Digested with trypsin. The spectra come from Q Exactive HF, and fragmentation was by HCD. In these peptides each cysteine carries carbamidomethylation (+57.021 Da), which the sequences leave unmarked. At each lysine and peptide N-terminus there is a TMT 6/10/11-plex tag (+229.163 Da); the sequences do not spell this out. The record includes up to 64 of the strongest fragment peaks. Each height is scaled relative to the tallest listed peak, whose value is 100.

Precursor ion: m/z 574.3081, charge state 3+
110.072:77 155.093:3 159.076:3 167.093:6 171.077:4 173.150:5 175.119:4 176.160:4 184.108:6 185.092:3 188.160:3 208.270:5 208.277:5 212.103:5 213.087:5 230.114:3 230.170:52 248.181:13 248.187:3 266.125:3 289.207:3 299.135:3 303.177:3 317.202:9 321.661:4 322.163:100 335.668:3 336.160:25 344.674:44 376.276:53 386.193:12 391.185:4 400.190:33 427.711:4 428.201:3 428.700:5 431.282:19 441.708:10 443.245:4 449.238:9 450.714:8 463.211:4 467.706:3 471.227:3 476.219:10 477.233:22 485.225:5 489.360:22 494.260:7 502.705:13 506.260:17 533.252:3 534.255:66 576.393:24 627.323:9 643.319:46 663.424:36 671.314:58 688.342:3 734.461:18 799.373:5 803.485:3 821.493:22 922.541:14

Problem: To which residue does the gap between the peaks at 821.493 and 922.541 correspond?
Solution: Here the gap is 101.048, a match for threonine (T) with its residue mass of 101.048.

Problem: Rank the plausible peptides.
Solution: SCGHQTSASSLK (confident)

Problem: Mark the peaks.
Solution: 110.072 H immonium; 159.076 int SA; 212.103 int QT-H2O; 230.114 int QT; 230.170 intact tag; 266.125 int HQ; 289.207 a1; 317.202 b1; 336.160 b4 2+; 376.276 y1; 391.185 b5-H2O 2+; 400.190 b5 2+; 441.708 b6-H2O 2+; 449.238 a2; 450.714 b6 2+; 477.233 b2; 485.225 b7-H2O 2+; 489.360 y2; 506.260 a3; 534.255 b3; 576.393 y3; 643.319 a4; 663.424 y4; 671.314 b4; 734.461 y5; 799.373 b5; 803.485 y6-H2O; 821.493 y6; 922.541 y7

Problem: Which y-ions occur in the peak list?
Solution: y1, y2, y3, y4, y5, y6 and y7.